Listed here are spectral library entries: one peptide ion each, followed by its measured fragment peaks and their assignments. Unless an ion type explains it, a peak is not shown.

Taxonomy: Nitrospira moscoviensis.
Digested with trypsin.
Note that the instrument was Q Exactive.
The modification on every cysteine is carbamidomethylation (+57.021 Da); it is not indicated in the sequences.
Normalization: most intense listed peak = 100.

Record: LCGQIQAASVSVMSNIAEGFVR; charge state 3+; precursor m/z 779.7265
#1 169.096, 8 (internal-SV-H2O)
#2 175.118, 43 (y1)
#3 186.086, 7 (internal-GQ)
#4 187.107, 11 (internal-SV)
#5 202.082, 8 (internal-SN)
#6 242.149, 7 (internal-QI)
#7 246.126, 6 (a2)
#8 257.160, 10 (y2-NH3)
#9 274.119, 20 (b2)
#10 274.186, 11 (y2)
#11 299.170, 6 (internal-GQI)
#12 315.110, 6 (internal-MSN-H2O)
#13 333.121, 8 (internal-MSN)
#14 346.117, 18 (internal-CGQ)
#15 459.199, 28 (b4)
#16 478.276, 53 (y4)
#17 544.287, 6 (a5)
#18 572.285, 16 (b5)
#19 607.317, 28 (y5)
#20 661.329, 6 (y6-NH3)
#21 678.354, 100 (y6)
#22 700.341, 18 (b6)
#23 771.383, 18 (b7)
#24 791.437, 25 (y7)
#25 819.410, 6 (y16++)
#26 842.415, 21 (b8)
#27 905.478, 26 (y8)
#28 911.437, 16 (b9-H2O)
#29 929.447, 8 (b9)
#30 975.488, 8 (y9-NH3)
#31 992.511, 59 (y9)
#32 1097.536, 13 (b11-H2O)
#33 1098.524, 7 (b11-NH3)
#34 1106.532, 12 (y10-NH3)
#35 1123.551, 48 (y10)
#36 1222.620, 10 (y11)
#37 1309.655, 18 (y12)
Probability: 99%